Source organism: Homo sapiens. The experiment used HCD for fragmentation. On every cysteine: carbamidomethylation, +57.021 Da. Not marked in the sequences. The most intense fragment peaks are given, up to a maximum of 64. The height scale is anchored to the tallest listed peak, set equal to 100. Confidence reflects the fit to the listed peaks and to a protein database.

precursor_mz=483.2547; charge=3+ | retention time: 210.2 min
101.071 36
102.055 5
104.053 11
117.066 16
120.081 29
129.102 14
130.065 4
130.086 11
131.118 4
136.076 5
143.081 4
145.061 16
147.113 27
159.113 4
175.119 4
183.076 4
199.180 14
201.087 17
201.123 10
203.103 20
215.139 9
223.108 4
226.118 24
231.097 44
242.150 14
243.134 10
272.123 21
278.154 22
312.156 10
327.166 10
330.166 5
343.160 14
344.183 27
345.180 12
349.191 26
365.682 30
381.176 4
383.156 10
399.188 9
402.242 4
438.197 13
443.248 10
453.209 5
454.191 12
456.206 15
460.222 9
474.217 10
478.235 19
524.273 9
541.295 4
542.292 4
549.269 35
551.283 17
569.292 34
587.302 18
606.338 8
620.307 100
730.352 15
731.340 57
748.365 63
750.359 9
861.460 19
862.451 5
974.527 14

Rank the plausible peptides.
GSVTELIQAAEAMK
Conf.: 0.99

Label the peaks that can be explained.
147.113	y1 +K
278.154	y2 +M
349.191	y3 +A
478.235	y4 +E
549.269	y5 +A
620.307	y6 +A
748.365	y7 +Q
861.460	y8 +I
974.527	y9 +L
145.061	b2 +GS
345.180	b4 +VT
474.217	b5 +E
587.302	b6 +L
129.102	y1-H2O
130.086	y1-NH3
460.222	y4-H2O
730.352	y7-H2O
731.340	y7-NH3
365.682	y7-H2O^2
226.118	b3-H2O
327.166	b4-H2O
456.206	b5-H2O
569.292	b6-H2O
117.066	a2
143.081	int AA
183.076	int AE-H2O
201.087	int AE
201.123	int VT
203.103	int TE-CO
215.139	int EL-CO
231.097	int TE
242.150	int IQ
243.134	int EL
272.123	int AAE
312.156	int VTE-H2O
330.166	int VTE
343.160	int AAEA
344.183	int TEL
443.248	int VTEL
101.071	Imm-Q
102.055	Imm-E
104.053	Imm-M